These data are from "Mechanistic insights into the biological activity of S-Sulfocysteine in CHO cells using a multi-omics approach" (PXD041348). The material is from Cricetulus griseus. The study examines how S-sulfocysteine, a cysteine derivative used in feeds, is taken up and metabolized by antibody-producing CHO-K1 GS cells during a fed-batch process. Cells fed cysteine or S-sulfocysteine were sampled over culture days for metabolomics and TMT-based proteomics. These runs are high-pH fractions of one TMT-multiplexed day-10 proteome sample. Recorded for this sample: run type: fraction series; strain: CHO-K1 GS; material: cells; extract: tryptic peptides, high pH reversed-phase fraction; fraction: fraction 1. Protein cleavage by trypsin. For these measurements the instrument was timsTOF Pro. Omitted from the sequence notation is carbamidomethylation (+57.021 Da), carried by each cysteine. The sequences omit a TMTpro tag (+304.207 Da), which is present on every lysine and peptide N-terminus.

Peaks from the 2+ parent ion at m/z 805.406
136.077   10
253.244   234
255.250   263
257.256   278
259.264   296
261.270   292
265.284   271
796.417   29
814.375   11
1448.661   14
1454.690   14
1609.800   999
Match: DAYCSEEK (toss-up)
Neutral mass: 1608.797 Da
Interpreted peaks: 1609.800: prec, 814.375: b4, 136.077: imm. Y